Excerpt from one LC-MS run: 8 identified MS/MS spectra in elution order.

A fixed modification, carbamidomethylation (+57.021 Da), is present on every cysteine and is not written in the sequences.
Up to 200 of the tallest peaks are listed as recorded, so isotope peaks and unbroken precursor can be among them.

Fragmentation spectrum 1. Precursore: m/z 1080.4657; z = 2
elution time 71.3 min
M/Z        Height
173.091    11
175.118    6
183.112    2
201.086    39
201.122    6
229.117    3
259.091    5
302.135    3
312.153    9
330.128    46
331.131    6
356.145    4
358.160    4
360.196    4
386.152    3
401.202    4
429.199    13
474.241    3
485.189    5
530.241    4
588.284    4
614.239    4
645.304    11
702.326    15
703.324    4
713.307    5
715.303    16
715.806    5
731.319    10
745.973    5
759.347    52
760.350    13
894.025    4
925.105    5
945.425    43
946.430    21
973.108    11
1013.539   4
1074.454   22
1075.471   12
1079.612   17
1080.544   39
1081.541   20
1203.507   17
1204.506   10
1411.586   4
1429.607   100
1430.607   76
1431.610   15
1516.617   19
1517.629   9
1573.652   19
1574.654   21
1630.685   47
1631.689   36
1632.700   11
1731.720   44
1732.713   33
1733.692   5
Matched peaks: 173.091 = a2; 175.118 = y1; 183.112 = int. VT-H2O; 201.086 = b2; 201.122 = int. VT; 229.117 = int. EV; 259.091 = int. EE; 302.135 = a3; 330.128 = b3; 331.131 = b3 iso1; 356.145 = int. PEE; 358.160 = int. EEV; 360.196 = y4; 401.202 = a4; 429.199 = b4; 474.241 = y6; 485.189 = int. PEEE; 530.241 = b5; 588.284 = y8; 645.304 = y9; 702.326 = y10; 703.324 = a8; 713.307 = b8-H2O; 715.303 = y16++; 715.806 = y16++ iso1; 731.319 = b8; 759.347 = y11; 760.350 = y11 iso1; 945.425 = y12; 946.430 = y12 iso1; 1074.454 = y13; 1203.507 = y14; 1204.506 = y14 iso1; 1411.586 = y16-H2O; 1429.607 = y16; 1430.607 = y16 iso1; 1431.610 = y16 iso2; 1516.617 = y17; 1517.629 = y17 iso1; 1573.652 = y18; 1574.654 = y18 iso1; 1630.685 = y19; 1631.689 = y19 iso1; 1632.700 = y19 iso2; 1731.720 = y20; 1732.713 = y20 iso1
Putative peptide: AEEVTGGSPEEEWGGGGGGGGGAR [99%]
Share of listed intensity explained: 86% | Backbone bonds with an ion: 17 of 23 | Measured neutral mass: 2158.917 Da

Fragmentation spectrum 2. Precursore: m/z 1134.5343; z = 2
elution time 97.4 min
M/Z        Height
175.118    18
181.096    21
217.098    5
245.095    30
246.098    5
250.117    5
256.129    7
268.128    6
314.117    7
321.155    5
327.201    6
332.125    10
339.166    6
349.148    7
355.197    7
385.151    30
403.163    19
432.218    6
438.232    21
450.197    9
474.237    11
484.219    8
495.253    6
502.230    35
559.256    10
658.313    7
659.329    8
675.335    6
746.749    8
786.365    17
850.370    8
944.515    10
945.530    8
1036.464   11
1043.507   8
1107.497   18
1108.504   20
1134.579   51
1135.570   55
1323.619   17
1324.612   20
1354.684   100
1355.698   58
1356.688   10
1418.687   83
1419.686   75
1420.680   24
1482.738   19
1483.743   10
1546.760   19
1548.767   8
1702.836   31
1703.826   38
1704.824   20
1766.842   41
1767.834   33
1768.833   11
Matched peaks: 175.118 = y1; 181.096 = b2-CH4SO; 217.098 = a2; 245.095 = b2; 246.098 = b2 iso1; 256.129 = int. PSA; 268.128 = b3-CH4SO; 314.117 = b3-H2O; 332.125 = b3; 339.166 = b4-CH4SO; 349.148 = int. GYQ; 355.197 = int. PSAV; 385.151 = b4-H2O; 403.163 = b4; 432.218 = y3; 438.232 = b5-CH4SO; 474.237 = a5; 484.219 = b5-H2O; 495.253 = b6-CH4SO; 502.230 = b5; 559.256 = b6; 658.313 = b7-CH4SO; 850.370 = b8; 1036.464 = y9; 1043.507 = y10-CH4SO; 1107.497 = y10; 1108.504 = y10 iso1; 1354.684 = y13-CH4SO; 1355.698 = y13-CH4SO iso1; 1418.687 = y13; 1419.686 = y13 iso1; 1420.680 = y13 iso2; 1482.738 = y14-CH4SO; 1483.743 = y14-CH4SO iso1; 1546.760 = y14; 1702.836 = y16-CH4SO; 1703.826 = y16-CH4SO iso1; 1704.824 = y16-CH4SO iso2; 1766.842 = y16; 1767.834 = y16 iso1; 1768.833 = y16 iso2
Putative peptide: M(ox)PSAVGYQPTLATEM(ox)GGLQER [99%]
Share of listed intensity explained: 79% | Backbone bonds with an ion: 11 of 20 | Measured neutral mass: 2267.054 Da

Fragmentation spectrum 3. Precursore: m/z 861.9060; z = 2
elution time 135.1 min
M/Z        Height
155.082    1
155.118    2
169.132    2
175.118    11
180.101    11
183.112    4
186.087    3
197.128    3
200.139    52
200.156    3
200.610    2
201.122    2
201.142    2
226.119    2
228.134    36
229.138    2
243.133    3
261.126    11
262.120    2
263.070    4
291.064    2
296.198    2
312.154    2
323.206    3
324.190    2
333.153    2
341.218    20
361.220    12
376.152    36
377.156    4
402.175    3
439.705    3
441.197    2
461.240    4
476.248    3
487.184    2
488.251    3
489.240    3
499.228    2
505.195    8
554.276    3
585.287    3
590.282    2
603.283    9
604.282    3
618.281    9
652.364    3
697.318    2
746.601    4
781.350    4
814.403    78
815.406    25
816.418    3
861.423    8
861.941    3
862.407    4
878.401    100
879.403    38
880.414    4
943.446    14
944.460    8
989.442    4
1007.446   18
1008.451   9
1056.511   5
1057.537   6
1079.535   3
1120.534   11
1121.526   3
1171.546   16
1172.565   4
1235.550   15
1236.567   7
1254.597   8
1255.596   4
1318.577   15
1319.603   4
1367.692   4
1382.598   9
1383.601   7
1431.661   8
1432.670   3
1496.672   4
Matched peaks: 155.082 = int. PG; 175.118 = y1; 200.139 = a2; 228.134 = b2; 229.138 = b2 iso1; 243.133 = int. LE; 261.126 = int. LM(ox); 263.070 = int. M(ox)D; 323.206 = b3-H2O; 324.190 = b3-NH3; 341.218 = b3; 361.220 = y3; 376.152 = int. LM(ox)D; 377.156 = int. LM(ox)D iso1; 439.705 = y8++; 476.248 = y4; 488.251 = b4; 489.240 = int. ILM(ox)D; 505.195 = int. M(ox)DLE; 603.283 = b5; 604.282 = b5 iso1; 618.281 = y11++; 652.364 = b6-CH4SO; 781.350 = y7; 814.403 = y8-CH4SO; 815.406 = y8-CH4SO iso1; 878.401 = y8; 879.403 = y8 iso1; 880.414 = y8 iso2; 943.446 = y9-CH4SO; 989.442 = y9-H2O; 1007.446 = y9; 1008.451 = y9 iso1; 1120.534 = y10; 1235.550 = y11; 1382.598 = y12; 1383.601 = y12 iso1
Putative peptide: NILM(ox)DLEPGTM(ox)DSVR [99%]
Share of listed intensity explained: 75% | Backbone bonds with an ion: 10 of 14 | Measured neutral mass: 1721.797 Da

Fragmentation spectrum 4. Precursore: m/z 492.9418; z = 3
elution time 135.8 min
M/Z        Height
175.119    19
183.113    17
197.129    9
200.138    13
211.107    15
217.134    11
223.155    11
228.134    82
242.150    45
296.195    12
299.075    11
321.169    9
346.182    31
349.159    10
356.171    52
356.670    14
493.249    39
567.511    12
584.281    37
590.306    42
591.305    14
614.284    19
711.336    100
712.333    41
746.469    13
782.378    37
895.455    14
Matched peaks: 175.119 = y1; 200.138 = a2; 211.107 = b2-NH3; 228.134 = b2; 242.150 = int. LQ; 349.159 = int. PGGH; 356.171 = y7++; 356.670 = y7++ iso1; 614.284 = y6; 711.336 = y7; 712.333 = y7 iso1; 782.378 = y8; 895.455 = y9
Putative peptide: LNLLQLAPGGHMGR [90%]
Share of listed intensity explained: 63% | Backbone bonds with an ion: 6 of 13 | Measured neutral mass: 1475.804 Da

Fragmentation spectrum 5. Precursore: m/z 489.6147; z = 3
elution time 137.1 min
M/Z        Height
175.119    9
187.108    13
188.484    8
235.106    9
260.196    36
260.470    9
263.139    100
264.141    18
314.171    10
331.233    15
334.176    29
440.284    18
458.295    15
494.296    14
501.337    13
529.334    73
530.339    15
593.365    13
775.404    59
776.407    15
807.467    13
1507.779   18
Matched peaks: 235.106 = int. YA; 260.196 = y2; 263.139 = int. VY; 264.141 = int. VY iso1; 314.171 = int. DVV; 331.233 = y3; 334.176 = int. VYA; 494.296 = y4; 501.337 = a5; 529.334 = b5; 530.339 = b5 iso1; 593.365 = y5; 775.404 = b7; 776.407 = b7 iso1; 807.467 = y7
Putative peptide: KTVTVMDVVYALK [99%]
Share of listed intensity explained: 83% | Backbone bonds with an ion: 7 of 12 | Measured neutral mass: 1465.822 Da

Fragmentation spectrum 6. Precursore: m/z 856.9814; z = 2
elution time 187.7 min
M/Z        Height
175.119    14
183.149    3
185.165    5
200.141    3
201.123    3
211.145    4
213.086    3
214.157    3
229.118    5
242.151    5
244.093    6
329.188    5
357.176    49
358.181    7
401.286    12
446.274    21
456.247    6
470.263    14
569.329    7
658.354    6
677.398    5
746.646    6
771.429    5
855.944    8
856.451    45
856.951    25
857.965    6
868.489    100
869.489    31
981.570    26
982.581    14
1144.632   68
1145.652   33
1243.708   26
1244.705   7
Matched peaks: 175.119 = y1; 183.149 = int. LP-CO; 201.123 = a2; 211.145 = int. LP; 213.086 = int. PD; 214.157 = int. QL-CO; 229.118 = b2; 242.151 = int. QL; 244.093 = int. DQ; 329.188 = a3; 357.176 = b3; 358.181 = b3 iso1; 446.274 = y4; 456.247 = int. DQLV; 470.263 = b4; 569.329 = b5; 658.354 = y6; 771.429 = y7; 868.489 = y8; 869.489 = y8 iso1; 981.570 = y9; 982.581 = y9 iso1; 1144.632 = y10; 1243.708 = y11; 1244.705 = y11 iso1
Putative peptide: LDQLVYLPLPDLASR [99%]
Share of listed intensity explained: 75% | Backbone bonds with an ion: 10 of 14 | Measured neutral mass: 1711.948 Da

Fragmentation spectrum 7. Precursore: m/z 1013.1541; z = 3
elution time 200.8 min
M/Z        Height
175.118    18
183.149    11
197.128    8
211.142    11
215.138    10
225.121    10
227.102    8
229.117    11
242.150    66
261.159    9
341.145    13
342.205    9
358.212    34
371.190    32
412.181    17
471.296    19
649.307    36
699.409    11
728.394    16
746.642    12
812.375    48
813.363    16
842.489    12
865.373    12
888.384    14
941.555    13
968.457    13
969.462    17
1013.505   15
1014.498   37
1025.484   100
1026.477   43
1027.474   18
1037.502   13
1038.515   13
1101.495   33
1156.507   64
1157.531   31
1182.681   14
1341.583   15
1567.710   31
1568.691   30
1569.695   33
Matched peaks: 175.118 = y1; 183.149 = int. PI-CO; 211.142 = int. PI; 225.121 = b2-NH3; 227.102 = int. EP; 229.117 = int. VE; 242.150 = b2; 261.159 = int. IF; 341.145 = int. PEN; 358.212 = int. PIF; 371.190 = b3; 412.181 = int. PENA; 471.296 = int. PIFL; 649.307 = y5; 699.409 = int. PIFLVE; 728.394 = b6; 812.375 = y6; 968.457 = y8; 1025.484 = y9; 1156.507 = y10; 1182.681 = b10; 1341.583 = y12; 1567.710 = y14
Putative peptide: LQEPIFLVEIQCPENAMGGVYSCLNR [90%]
Share of listed intensity explained: 61% | Backbone bonds with an ion: 12 of 25 | Measured neutral mass: 3036.440 Da

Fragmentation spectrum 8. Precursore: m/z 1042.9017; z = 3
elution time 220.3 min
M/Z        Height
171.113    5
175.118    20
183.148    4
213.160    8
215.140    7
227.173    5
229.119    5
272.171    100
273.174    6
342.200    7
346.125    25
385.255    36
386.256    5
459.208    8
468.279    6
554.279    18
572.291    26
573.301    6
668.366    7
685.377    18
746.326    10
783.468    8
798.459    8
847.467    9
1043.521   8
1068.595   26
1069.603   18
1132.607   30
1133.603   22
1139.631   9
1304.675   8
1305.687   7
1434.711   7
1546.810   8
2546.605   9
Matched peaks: 171.113 = int. LG; 175.118 = y1; 215.140 = int. TL; 227.173 = int. LL; 229.119 = int. DL; 272.171 = y2; 273.174 = y2 iso1; 342.200 = int. DLL; 346.125 = b3; 385.255 = y3; 386.256 = y3 iso1; 459.208 = b4; 468.279 = int. PLSLG; 554.279 = b5-H2O; 572.291 = b5; 685.377 = b6; 783.468 = y7-CH4SO; 798.459 = b7; 847.467 = y7; 1068.595 = y10-CH4SO; 1069.603 = y10-CH4SO iso1; 1132.607 = y10; 1133.603 = y10 iso1; 1139.631 = y11-CH4SO; 1304.675 = y12; 1305.687 = y12 iso1; 1546.810 = y14
Putative peptide: TEDLLLLDVTPLSLGLETAGEVM(ox)TTLIPR [90%]
Share of listed intensity explained: 89% | Backbone bonds with an ion: 12 of 28 | Measured neutral mass: 3125.683 Da

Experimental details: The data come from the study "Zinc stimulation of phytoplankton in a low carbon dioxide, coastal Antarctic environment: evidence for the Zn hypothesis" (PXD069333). Recorded for this sample: organism: marine phytoplankton community (marine metagenome); material: seawater particulate biomass on GFF filter; setting: coastal Antarctic surface ocean, shipboard incubation. Proteolysis: trypsin. Spectra were acquired on Orbitrap Fusion.